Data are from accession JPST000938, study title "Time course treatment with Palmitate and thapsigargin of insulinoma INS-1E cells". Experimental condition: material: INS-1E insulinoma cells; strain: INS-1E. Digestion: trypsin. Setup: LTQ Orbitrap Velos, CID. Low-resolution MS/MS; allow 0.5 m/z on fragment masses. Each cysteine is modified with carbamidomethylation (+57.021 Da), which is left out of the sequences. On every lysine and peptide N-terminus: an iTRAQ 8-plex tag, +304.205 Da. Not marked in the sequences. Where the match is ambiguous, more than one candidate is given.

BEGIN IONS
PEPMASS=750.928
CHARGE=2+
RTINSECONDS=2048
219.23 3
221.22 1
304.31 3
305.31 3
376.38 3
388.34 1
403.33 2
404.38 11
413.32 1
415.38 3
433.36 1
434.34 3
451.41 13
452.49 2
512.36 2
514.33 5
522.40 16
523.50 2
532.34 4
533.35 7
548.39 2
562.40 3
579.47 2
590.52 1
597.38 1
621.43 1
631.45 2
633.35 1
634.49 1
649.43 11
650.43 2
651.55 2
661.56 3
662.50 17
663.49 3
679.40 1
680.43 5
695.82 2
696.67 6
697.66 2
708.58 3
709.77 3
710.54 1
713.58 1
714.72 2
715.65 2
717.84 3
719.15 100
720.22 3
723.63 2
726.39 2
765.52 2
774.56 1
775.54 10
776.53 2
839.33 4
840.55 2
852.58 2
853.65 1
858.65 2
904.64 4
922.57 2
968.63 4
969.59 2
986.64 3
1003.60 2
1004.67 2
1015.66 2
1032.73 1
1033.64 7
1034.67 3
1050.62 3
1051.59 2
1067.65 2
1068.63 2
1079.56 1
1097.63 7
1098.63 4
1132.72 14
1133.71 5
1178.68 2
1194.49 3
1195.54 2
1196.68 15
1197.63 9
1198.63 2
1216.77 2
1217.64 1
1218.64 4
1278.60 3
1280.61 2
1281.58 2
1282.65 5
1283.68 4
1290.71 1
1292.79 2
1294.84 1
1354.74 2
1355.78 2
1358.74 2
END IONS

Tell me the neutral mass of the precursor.
Using (m/z − 1.00728) × 2, the mass is 1499.841 Da.

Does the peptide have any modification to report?
Yes, this peptide has oxidation on M5.

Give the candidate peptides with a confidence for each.
VEEIM(+15.99)QK (near certain, 99%)

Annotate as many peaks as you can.
451.41 = y1; 726.39 = y3; 968.63 = y5; 1097.63 = y6; 404.38 = b1; 533.35 = b2; 662.50 = b3; 775.54 = b4; 922.57 = b5; 1050.62 = b6; 434.34 = y1-NH3; 562.40 = y2-NH3; 708.58 = y3-H2O; 904.64 = b5-H2O; 1033.64 = b6-NH3; 376.38 = a1; 452.49 = y1 isotope; 663.49 = b3 isotope; 776.53 = b4 isotope; 969.59 = y5 isotope; 1034.67 = b6-NH3 isotope; 1051.59 = b6 isotope; 1098.63 = y6 isotope